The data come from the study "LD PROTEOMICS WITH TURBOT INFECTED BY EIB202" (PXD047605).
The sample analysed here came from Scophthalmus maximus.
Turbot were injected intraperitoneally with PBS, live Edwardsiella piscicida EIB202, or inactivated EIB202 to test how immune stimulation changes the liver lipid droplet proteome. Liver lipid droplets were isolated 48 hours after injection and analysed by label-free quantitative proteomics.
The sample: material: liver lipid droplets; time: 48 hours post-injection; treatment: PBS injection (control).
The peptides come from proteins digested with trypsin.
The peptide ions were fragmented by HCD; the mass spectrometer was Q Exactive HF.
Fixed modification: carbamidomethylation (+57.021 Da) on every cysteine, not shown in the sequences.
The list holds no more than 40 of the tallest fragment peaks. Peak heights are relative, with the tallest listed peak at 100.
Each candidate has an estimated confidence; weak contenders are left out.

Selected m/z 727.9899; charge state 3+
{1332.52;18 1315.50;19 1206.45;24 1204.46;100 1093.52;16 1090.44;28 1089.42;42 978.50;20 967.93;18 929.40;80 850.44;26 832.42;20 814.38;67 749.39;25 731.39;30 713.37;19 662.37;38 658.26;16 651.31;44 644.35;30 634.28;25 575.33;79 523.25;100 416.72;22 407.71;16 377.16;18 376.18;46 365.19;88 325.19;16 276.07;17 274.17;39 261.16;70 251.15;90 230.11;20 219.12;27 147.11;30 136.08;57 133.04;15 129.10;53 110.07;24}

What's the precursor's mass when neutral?
Neutral mass = 3 × (m/z − 1.00728) = 2180.948 Da.

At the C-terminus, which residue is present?
K (lysine).

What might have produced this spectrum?
LHNPISSTQDCDYQFDNK
Match probability: 99%
Alternatives: none found

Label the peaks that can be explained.
147.11 y1, 261.16 y2, 376.18 y3, 523.25 y4, 651.31 y5, 814.38 y6, 929.40 y7, 1089.42 y8, 1204.46 y9, 1332.52 y10, 251.15 b2, 365.19 b3, 575.33 b5, 662.37 b6, 749.39 b7, 850.44 b8, 978.50 b9, 1093.52 b10, 129.10 y1-H2O, 634.28 y5-NH3, 1315.50 y10-NH3, 644.35 b6-H2O, 731.39 b7-H2O, 832.42 b8-H2O, 416.72 b8-H2O++, 230.11 TQ internal, 276.07 DC internal, 325.19 NPI internal, 110.07 immonium H, 133.04 immonium C(cam), 136.08 immonium Y

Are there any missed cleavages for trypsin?
Count: 0.

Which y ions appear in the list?
y1, y2, y3, y4, y5, y6, y7, y8, y9 and y10.

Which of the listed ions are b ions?
b2, b3, b5, b6, b7, b8, b9 and b10.